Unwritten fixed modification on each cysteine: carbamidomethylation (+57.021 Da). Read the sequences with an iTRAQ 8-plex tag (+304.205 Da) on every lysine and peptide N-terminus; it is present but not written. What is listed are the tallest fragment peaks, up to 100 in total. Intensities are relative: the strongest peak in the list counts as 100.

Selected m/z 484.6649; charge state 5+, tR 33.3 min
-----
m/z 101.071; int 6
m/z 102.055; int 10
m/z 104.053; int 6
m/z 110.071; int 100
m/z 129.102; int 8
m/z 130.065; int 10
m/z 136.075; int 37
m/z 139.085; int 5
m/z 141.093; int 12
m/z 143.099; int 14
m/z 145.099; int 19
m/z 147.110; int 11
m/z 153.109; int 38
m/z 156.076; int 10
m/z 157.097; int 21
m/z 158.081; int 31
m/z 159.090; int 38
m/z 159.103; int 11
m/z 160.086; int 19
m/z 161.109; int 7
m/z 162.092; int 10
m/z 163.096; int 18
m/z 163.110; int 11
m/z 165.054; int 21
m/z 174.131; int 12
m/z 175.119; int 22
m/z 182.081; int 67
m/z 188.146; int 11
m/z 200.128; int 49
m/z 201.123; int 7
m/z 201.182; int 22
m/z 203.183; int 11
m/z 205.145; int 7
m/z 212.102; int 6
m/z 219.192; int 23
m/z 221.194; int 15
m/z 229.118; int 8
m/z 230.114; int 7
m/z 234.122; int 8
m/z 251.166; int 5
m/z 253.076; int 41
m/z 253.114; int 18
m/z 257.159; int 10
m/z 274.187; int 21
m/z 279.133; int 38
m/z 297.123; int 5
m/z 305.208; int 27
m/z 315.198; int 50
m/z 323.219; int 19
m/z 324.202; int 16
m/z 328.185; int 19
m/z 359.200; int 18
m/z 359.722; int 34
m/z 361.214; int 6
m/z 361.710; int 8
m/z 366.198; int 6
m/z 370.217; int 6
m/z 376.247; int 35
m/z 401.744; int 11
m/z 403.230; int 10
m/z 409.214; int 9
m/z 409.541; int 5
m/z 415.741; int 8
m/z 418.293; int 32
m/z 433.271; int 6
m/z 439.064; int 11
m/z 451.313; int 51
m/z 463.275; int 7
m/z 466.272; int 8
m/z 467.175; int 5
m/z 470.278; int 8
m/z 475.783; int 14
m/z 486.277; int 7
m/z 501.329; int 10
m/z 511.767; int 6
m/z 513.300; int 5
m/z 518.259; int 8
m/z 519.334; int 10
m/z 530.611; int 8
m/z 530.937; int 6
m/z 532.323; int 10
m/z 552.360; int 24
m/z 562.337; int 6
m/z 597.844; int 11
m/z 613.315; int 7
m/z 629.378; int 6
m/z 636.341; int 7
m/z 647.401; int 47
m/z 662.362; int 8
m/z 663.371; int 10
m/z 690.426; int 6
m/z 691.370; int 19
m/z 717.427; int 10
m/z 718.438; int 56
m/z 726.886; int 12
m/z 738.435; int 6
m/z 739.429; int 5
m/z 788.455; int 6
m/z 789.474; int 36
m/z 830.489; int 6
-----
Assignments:
m/z 102.06: E immonium
m/z 104.05: M immonium
m/z 110.07: H immonium
m/z 175.12: y1
m/z 257.16: b2++
m/z 274.19: y2
m/z 359.20: b4++
m/z 366.20: b7+++
m/z 376.25: b1
m/z 403.23: y3
m/z 409.21: b8+++
m/z 415.74: b5++
m/z 475.78: y5++
m/z 513.30: b2
m/z 518.26: y4
m/z 530.61: y10+++
m/z 532.32: y6++
m/z 597.84: y7++
m/z 613.32: b8++
m/z 636.34: y13+++
m/z 662.36: y8++
m/z 726.89: y9++
m/z 830.49: b5
Possible sequences:
  AHFGIHEEMLKDEVR, secure
Molecular formula: C93[13C]14H171N29[15N]2O30S | Error: -2.4 ppm | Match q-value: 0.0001 | Source protein: type I protein arginine methyltransferase (C7M84_000925, A0A423TV72) | Species: Penaeus vannamei | Specificity: one end was not made by the enzyme

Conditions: Sample organism: Penaeus vannamei. Experimental condition: material: hepatopancreas; treatment: white spot syndrome virus infection; time: 12 h post infection. The protease here was trypsin. The data come from Q Exactive HF.